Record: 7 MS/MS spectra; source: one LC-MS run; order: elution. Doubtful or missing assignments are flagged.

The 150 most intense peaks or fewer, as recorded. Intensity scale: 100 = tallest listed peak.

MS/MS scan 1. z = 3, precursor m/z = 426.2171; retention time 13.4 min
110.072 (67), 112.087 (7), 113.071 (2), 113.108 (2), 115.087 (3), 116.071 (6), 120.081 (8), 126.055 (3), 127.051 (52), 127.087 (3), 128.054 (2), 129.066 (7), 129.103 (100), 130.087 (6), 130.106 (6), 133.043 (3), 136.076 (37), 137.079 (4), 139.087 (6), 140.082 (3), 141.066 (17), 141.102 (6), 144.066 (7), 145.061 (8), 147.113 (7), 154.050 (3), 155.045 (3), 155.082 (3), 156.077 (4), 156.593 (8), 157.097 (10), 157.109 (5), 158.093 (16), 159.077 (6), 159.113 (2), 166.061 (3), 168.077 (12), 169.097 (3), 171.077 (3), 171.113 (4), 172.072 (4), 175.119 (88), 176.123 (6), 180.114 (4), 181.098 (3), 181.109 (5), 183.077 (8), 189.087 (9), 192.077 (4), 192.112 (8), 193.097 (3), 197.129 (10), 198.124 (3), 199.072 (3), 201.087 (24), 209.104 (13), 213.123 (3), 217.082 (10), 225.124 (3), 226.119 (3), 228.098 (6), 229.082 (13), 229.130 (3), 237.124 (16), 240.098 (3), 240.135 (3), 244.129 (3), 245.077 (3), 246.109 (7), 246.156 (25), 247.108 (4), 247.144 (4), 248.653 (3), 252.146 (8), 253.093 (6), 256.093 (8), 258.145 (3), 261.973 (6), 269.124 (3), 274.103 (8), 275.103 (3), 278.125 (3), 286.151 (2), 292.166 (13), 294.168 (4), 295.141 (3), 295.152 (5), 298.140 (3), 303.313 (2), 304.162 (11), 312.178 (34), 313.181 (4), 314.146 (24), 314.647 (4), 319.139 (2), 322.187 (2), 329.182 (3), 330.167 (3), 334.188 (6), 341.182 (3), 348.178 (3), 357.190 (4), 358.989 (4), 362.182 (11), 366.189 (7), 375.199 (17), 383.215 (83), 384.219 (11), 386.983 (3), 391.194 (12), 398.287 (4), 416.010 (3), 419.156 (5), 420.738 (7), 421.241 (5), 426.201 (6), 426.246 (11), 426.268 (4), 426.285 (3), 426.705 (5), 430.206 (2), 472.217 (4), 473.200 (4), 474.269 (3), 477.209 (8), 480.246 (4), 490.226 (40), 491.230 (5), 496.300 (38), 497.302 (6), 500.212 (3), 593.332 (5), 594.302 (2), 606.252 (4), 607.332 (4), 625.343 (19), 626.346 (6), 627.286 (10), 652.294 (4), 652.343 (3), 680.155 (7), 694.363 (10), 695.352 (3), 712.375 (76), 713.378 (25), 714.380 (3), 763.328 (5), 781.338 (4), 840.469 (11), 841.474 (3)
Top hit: EELFDFLHAR [0.30]; else another sequence or form [0.70]
Observed mass: 1275.629 Da
Interpreted peaks: imm H = 110.072, imm R-17 = 112.087, imm F = 120.081, y1-18 = 157.109, y1-17 = 158.093, y1 = 175.119, y1 iso1 = 176.123, y3(2+) = 192.112, y2-17 = 229.130, y2 = 246.156, y4(2+) = 248.653, y5(2+) = 322.187, y3-17 = 366.189, y3 = 383.215, y3 iso1 = 384.219, y4 = 496.300, y4 iso1 = 497.302, b6-18 = 763.328, b6 = 781.338

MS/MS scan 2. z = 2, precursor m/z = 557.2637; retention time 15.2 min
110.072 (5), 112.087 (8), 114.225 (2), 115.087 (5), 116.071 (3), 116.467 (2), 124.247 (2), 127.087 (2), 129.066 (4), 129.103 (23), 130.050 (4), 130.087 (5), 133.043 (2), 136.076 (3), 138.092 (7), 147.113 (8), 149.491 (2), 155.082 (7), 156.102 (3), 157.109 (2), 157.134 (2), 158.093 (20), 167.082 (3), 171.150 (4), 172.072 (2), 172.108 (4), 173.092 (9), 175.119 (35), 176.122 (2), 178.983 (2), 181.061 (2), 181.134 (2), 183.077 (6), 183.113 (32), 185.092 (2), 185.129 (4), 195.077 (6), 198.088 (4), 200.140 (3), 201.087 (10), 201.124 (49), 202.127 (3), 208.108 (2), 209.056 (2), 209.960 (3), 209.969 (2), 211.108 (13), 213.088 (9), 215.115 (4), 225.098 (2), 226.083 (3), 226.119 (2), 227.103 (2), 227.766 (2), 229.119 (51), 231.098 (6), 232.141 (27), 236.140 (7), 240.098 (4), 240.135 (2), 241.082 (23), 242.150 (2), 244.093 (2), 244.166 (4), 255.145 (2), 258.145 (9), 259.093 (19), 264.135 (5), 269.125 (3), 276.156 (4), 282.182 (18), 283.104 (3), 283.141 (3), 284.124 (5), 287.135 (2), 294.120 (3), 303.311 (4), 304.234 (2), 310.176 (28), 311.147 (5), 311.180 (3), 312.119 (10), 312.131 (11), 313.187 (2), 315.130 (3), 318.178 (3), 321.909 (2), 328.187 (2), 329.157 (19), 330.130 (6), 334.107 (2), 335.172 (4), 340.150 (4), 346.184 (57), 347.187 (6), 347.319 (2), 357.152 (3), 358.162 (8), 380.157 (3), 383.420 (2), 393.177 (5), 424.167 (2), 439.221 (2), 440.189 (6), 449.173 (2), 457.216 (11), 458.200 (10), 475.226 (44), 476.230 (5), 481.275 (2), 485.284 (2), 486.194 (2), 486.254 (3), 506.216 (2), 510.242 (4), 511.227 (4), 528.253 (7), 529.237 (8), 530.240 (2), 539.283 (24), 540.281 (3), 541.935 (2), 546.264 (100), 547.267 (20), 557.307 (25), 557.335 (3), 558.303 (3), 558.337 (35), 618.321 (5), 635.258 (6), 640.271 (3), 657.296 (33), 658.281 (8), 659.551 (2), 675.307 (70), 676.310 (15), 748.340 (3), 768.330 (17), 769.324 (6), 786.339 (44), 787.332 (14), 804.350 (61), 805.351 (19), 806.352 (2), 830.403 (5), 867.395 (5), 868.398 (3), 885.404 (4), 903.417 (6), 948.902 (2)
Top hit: EVVE[-18.0106]EAENGR [0.80]; else E[-18.0106]VVEEAENGR [0.05]; else another sequence or form [0.15]
The site of the modification is ambiguous.
Protein match: Prothymosin alpha (Ptma, P26350); Location: 22-31; Observed mass: 1112.513 Da
Interpreted peaks (best match): imm R-17 = 112.087, y1-18 = 157.109, y1-17 = 158.093, internal-NG = 172.072, internal-EA-28 = 173.092, y1 = 175.119, y1 iso1 = 176.122, internal-EA-18 = 183.077, internal-EA = 201.087, a2 = 201.124, a2 iso1 = 202.127, b2-18 = 211.108, internal-E[-18.0106]E-28 = 213.088, y2-17 = 215.115, internal-EN-18 = 226.083, b2 = 229.119, y2 = 232.141, internal-E[-18.0106]E = 241.082, internal-EN = 244.093, b3-18 = 310.176, b3-18 iso1 = 311.180, internal-E[-18.0106]EA = 312.119, internal-AEN = 315.130, b3 = 328.187, y3-17 = 329.157, internal-EAE = 330.130, internal-VE[-18.0106]E = 340.150, y3 = 346.184, y3 iso1 = 347.187, b4 = 439.221, y4-18 = 457.216, y4-17 = 458.200, y4 = 475.226, y4 iso1 = 476.230, y5-18 = 528.253, y5-17 = 529.237, y5-17 iso1 = 530.240, y5 = 546.264, y5 iso1 = 547.267, y6-18 = 657.296, y6-17 = 658.281, y6 = 675.307, y6 iso1 = 676.310, y7 = 786.339, y8-18 = 867.395, y8-18 iso1 = 868.398, y8 = 885.404

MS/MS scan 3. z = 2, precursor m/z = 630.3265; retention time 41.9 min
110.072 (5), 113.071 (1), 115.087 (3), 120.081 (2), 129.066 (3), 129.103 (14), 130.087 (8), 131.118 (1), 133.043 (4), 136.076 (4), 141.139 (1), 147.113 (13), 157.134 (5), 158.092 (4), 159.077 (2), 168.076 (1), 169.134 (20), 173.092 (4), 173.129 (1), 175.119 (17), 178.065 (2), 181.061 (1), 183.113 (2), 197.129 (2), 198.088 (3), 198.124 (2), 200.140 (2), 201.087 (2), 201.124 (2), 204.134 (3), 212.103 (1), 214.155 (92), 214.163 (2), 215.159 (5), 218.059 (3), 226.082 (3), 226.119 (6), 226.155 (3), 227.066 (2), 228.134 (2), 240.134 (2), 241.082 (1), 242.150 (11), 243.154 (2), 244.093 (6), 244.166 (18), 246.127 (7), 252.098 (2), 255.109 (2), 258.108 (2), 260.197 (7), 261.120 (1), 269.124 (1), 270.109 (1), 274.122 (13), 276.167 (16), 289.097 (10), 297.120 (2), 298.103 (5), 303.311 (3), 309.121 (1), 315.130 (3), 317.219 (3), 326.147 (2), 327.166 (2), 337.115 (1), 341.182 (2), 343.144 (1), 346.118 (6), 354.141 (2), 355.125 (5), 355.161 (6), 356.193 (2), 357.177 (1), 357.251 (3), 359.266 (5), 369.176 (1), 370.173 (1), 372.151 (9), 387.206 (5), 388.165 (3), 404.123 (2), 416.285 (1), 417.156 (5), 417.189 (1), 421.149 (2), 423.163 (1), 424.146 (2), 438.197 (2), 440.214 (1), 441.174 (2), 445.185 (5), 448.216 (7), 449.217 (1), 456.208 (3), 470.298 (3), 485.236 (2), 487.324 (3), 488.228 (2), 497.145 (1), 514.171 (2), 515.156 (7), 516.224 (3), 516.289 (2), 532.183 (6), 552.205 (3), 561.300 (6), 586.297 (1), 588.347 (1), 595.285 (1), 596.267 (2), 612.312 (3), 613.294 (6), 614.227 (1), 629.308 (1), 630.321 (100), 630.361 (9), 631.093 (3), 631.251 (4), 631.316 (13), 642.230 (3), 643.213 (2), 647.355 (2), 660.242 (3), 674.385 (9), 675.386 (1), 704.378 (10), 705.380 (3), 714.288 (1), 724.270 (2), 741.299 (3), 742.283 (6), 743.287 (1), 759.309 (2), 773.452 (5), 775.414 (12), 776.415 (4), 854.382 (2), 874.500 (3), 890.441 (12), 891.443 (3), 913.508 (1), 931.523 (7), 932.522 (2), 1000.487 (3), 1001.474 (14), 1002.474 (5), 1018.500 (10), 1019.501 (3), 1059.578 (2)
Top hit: [+57.0215]-AIQDAGC[+57.0215]QVLK [0.85]; else another sequence or form [0.15]
Modifications: carbamidomethylation on the N-terminus and carbamidomethylation on C7; Protein match: Indolethylamine N-methyltransferase (Inmt, P40936); Location: 225-235; Observed mass: 1258.638 Da
Interpreted peaks: b1 = 129.066, y1-18 = 129.103, y1-17 = 130.087, imm C(cam) = 133.043, y1 = 147.113, a2 = 214.155, a2 iso1 = 215.159, b2 = 242.150, b2 iso1 = 243.154, internal-DAG = 244.093, y2 = 260.197, internal-AGC[+57.0215] = 289.097, internal-QDA = 315.130, internal-GC[+57.0215]Q = 346.118, internal-IQD = 357.177, y3 = 359.266, internal-QDAG = 372.151, internal-C[+57.0215]QV = 388.165, internal-DAGC[+57.0215] = 404.123, internal-AGC[+57.0215]Q = 417.156, internal-GC[+57.0215]QV = 445.185, y4-17 = 470.298, b4 = 485.236, y4 = 487.324, b6-18 = 595.285, b6-17 = 596.267, b6 = 613.294, precursor(2+) = 630.321, y5 = 647.355, y6 = 704.378, y6 iso1 = 705.380, y7 = 775.414, y7 iso1 = 776.415, y8 = 890.441, y8 iso1 = 891.443, y9-18 = 1000.487, y9-17 = 1001.474, y9-17 iso1 = 1002.474, y9 = 1018.500, y9 iso1 = 1019.501

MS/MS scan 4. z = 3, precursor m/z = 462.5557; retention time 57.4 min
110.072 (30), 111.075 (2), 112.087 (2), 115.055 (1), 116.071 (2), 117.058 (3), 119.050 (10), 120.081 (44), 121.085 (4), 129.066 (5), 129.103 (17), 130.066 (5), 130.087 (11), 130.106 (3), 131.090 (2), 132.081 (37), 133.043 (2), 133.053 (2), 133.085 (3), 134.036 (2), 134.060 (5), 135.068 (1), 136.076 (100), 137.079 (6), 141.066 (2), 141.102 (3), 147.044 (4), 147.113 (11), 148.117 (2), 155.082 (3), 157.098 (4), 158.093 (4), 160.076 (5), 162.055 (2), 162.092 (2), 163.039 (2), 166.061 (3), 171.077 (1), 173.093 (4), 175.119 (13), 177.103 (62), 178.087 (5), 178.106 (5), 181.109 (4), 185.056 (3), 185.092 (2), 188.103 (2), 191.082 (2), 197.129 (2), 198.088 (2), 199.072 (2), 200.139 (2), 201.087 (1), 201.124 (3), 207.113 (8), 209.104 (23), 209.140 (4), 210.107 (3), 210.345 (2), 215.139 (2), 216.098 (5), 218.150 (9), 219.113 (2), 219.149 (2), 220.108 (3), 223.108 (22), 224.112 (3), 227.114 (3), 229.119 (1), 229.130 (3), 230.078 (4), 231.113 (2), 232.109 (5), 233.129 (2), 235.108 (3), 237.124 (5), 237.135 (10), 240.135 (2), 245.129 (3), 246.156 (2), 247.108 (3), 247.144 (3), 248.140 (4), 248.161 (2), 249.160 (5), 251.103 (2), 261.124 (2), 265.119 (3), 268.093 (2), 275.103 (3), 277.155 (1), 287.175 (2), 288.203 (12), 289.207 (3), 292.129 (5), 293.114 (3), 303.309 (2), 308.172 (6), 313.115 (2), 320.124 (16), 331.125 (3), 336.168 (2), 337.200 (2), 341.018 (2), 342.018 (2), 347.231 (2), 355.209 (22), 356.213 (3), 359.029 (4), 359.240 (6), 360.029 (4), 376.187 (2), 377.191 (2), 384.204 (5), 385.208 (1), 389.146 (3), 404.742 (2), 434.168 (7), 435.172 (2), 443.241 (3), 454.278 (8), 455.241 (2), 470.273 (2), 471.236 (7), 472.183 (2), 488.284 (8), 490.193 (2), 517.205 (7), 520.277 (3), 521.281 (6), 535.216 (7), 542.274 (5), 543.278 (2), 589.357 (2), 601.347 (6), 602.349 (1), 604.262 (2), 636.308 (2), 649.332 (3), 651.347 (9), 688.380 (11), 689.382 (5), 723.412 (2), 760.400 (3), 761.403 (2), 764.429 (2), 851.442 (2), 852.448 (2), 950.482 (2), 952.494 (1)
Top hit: [+57.0215]-FDNTYSFVHAK [0.65]; else FD[+57.0215]NTYSFVHAK [0.10]; else another sequence or form [0.25]
The site of the modification is ambiguous.
Observed mass: 1384.645 Da
Interpreted peaks (best match): imm H = 110.072, imm H iso1 = 111.075, imm F = 120.081, imm F iso1 = 121.085, y1-18 = 129.103, y1-17 = 130.087, y1-18 iso1 = 130.106, y1-17 iso1 = 131.090, imm Y = 136.076, imm Y iso1 = 137.079, y1 = 147.113, y1 iso1 = 148.117, a1 = 177.103, a1 iso1 = 178.106, internal-HA-28 = 181.109, internal-NT-28 = 188.103, internal-NT-18 = 198.088, y2-18 = 200.139, y2-17 = 201.124, internal-SF-28 = 207.113, internal-HA = 209.104, internal-VH-28 = 209.140, internal-HA iso1 = 210.107, internal-NT = 216.098, y2 = 218.150, internal-FV-28 = 219.149, internal-YS-28 = 223.108, internal-YS-28 iso1 = 224.112, internal-DN = 230.078, internal-SF = 235.108, internal-TY-28 = 237.124, internal-VH = 237.135, internal-TY-18 = 247.108, internal-FV = 247.144, internal-YS = 251.103, internal-TY = 265.119, a2 = 292.129, internal-VHA = 308.172, internal-DNT-18 = 313.115, b2 = 320.124, internal-DNT = 331.125, y3-18 = 337.200, y3 = 355.209, y3 iso1 = 356.213, internal-FVH = 384.204, internal-FVH iso1 = 385.208, b3 = 434.168, b3 iso1 = 435.172, y4 = 454.278, internal-FVHA = 455.241, internal-SFVH = 471.236, b4-18 = 517.205, b4 = 535.216, y5 = 601.347, y5 iso1 = 602.349, y6 = 688.380, y6 iso1 = 689.382, y7 = 851.442, y7 iso1 = 852.448, y8 = 952.494

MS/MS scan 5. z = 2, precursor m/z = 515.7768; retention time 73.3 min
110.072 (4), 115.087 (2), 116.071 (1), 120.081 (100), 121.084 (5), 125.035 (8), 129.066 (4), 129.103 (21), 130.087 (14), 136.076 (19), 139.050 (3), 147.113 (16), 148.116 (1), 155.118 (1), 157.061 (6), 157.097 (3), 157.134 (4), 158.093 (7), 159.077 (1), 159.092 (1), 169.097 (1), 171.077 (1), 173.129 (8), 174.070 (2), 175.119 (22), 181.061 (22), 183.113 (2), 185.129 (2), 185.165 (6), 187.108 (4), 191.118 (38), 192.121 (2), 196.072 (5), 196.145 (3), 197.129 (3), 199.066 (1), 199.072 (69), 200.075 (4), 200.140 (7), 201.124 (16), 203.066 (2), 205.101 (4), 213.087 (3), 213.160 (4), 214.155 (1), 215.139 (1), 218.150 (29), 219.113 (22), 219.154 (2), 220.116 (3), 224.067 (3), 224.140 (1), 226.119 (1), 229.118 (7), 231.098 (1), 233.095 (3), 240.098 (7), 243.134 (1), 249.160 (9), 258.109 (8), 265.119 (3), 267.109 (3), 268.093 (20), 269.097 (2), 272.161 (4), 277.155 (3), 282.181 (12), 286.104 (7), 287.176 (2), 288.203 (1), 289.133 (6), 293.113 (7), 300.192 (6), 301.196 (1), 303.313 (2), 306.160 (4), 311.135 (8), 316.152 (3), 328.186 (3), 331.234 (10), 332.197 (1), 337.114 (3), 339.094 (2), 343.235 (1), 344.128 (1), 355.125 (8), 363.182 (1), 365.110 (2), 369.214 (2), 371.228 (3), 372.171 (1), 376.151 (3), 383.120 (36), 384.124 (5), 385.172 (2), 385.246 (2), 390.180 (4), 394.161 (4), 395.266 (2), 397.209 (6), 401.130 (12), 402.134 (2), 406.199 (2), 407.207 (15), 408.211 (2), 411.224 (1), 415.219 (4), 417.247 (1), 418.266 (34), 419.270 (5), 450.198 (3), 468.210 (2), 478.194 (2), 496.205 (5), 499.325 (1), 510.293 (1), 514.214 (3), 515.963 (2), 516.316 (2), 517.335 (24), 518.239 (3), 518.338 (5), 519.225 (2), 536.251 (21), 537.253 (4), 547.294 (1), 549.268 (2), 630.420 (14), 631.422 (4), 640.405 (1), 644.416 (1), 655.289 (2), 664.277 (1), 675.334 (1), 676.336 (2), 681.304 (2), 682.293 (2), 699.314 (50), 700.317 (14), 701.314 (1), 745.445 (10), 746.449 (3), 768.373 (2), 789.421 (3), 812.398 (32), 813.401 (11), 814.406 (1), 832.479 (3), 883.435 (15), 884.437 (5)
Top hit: TN[-17.0265]SDLVSLAK [0.75]; else another sequence or form [0.25]
Observed mass: 1029.539 Da
Interpreted peaks: y1-18 = 129.103, y1-17 = 130.087, y1 = 147.113, y1 iso1 = 148.116, a2 = 171.077, b2-18 = 181.061, b2 = 199.072, b2 iso1 = 200.075, y2-18 = 200.140, y2-17 = 201.124, y2 = 218.150, y2 iso1 = 219.154, a3 = 258.109, b3-18 = 268.093, b3-18 iso1 = 269.097, internal-SLA = 272.161, internal-LVS-18 = 282.181, b3 = 286.104, internal-LVS = 300.192, internal-LVS iso1 = 301.196, internal-SDL = 316.152, internal-DLV = 328.186, y3 = 331.234, internal-VSLA = 371.228, b4-18 = 383.120, b4-18 iso1 = 384.124, b4 = 401.130, b4 iso1 = 402.134, internal-SDLV = 415.219, y4 = 418.266, y4 iso1 = 419.270, b5-18 = 496.205, y5-18 = 499.325, y6 = 630.420, y6 iso1 = 631.422, y7 = 745.445, y7 iso1 = 746.449, y8 = 832.479

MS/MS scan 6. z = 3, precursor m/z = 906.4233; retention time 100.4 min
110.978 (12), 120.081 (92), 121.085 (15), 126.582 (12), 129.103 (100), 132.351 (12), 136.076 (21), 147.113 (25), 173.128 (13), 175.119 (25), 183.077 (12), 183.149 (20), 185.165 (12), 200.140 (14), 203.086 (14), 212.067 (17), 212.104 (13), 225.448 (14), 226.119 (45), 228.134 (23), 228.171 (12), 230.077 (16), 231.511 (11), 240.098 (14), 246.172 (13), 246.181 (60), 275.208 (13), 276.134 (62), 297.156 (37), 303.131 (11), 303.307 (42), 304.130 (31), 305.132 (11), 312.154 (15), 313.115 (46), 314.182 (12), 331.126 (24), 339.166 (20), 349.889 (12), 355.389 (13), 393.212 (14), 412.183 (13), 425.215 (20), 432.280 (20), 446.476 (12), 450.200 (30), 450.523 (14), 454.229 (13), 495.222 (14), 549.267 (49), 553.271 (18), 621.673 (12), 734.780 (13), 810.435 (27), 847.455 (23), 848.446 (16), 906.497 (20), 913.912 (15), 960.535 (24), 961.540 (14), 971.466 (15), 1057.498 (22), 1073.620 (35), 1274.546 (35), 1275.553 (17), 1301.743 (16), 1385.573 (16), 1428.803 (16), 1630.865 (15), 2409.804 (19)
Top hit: SSFQVLNNPQAQQGC[+57.0215]SC[+57.0215]GSSFSVKV with an M+1 precursor [0.85]; else another sequence or form [0.15]
Modifications: carbamidomethylation on C15 and carbamidomethylation on C17; Protein match: Iron-sulfur cluster assembly 2 homolog, mitochondrial (Isca2, Q9DCB8); Location: 130-154; Observed mass: 2716.248 Da (M+1 peak)
Interpreted peaks: imm F = 120.081, imm F iso1 = 121.085, y3(2+) = 173.128, y2-18 = 228.171, y2 = 246.181, internal-PQA = 297.156, b3-18 = 304.130, b3-18 iso1 = 305.132, internal-PQAQ = 425.215, y4 = 432.280, b4 = 450.200, b5 = 549.267, internal-PQAQQ = 553.271, y8 = 810.435, y17(2+) = 913.912, y10 = 1057.498, y12 = 1274.546, y12 iso1 = 1275.553, y13-17 = 1385.573

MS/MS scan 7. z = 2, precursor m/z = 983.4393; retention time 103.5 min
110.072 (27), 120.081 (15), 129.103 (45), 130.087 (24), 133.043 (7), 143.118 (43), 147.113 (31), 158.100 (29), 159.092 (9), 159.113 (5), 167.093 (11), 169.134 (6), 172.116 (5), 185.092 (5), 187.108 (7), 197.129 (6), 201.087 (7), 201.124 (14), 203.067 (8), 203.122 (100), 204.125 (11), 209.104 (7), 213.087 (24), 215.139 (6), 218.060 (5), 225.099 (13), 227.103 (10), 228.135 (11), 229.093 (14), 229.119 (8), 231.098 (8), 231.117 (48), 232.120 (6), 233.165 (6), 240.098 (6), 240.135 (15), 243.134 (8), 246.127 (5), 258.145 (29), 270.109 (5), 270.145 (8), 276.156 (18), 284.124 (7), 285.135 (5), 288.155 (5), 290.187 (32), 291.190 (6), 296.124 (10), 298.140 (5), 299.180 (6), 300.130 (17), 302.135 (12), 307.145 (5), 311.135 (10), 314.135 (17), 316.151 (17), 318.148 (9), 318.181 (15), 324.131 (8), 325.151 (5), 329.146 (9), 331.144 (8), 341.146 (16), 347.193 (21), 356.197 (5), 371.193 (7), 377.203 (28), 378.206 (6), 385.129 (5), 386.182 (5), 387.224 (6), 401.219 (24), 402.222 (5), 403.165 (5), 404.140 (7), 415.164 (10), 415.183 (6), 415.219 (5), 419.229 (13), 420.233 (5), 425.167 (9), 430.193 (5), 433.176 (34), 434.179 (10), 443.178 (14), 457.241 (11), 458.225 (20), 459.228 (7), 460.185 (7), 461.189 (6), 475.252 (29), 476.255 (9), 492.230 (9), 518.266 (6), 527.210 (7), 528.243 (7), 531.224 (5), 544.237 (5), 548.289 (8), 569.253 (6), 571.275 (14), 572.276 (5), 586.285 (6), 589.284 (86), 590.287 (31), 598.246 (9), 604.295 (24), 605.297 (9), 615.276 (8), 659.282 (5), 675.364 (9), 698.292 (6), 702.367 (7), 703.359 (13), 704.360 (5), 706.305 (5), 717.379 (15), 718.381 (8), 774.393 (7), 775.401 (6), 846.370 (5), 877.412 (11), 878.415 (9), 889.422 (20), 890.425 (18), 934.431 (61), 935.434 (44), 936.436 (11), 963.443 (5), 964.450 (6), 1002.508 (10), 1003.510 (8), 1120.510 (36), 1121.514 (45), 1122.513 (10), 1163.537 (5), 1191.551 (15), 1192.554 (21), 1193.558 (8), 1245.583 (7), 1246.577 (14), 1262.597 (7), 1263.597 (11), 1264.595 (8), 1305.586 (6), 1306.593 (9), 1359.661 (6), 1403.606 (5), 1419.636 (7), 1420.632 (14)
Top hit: MVSDIN[+0.9840]NAWGC[+57.0215]LEQAEK [0.70]; else MVSDINN[+0.9840]AWGC[+57.0215]LEQAEK [0.30]
The site of the modification is ambiguous.
Protein match: Alpha-actinin-1 (Actn1, Q7TPR4); Location: 360-376; Observed mass: 1964.864 Da
Interpreted peaks (best match): y1-18 = 129.103, y1-17 = 130.087, imm C(cam) = 133.043, y1 = 147.113, imm W = 159.092, a2 = 203.122, a2 iso1 = 204.125, b2 = 231.117, b2 iso1 = 232.120, y2-18 = 258.145, y2 = 276.156, internal-VSD-18 = 284.124, internal-SDI-18 = 298.140, internal-VSD = 302.135, internal-EQA-18 = 311.135, internal-SDI = 316.151, b3 = 318.148, internal-EQA = 329.146, internal-GC[+57.0215]L = 331.144, y3 = 347.193, internal-LEQ = 371.193, internal-C[+57.0215]LE = 403.165, internal-WGC[+57.0215] = 404.140, b4-18 = 415.164, internal-VSDI = 415.219, b4 = 433.176, b4 iso1 = 434.179, y4-18 = 457.241, y4-17 = 458.225, y4-17 iso1 = 459.228, internal-GC[+57.0215]LE = 460.185, y4 = 475.252, y4 iso1 = 476.255, internal-C[+57.0215]LEQ = 531.224, y5-18 = 586.285, y5 = 604.295, y5 iso1 = 605.297, y6 = 717.379, y6 iso1 = 718.381, b8 = 846.370, y7 = 877.412, y7 iso1 = 878.415, y8 = 934.431, y8 iso1 = 935.434, y8 iso2 = 936.436, y9 = 1120.510, y9 iso1 = 1121.514, y9 iso2 = 1122.513, y10 = 1191.551, y10 iso1 = 1192.554, y10 iso2 = 1193.558, y11 = 1305.586, y11 iso1 = 1306.593

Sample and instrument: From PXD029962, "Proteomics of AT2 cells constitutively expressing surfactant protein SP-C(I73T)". Organism of origin: Mus musculus. AT2 cells isolated, proteins extracted by MPLEx, reduced, alkylated, trypsin digested, C18 desalted; nanoLC (70 cm C18) on Q Exactive HF-X, data-dependent HCD, label-free. Recorded for this sample: strain: C57BL/6J; material: isolated lung alveolar type 2 cells; genotype: wild type (WT/CreERT). The protease used was trypsin. Fragmentation used: HCD.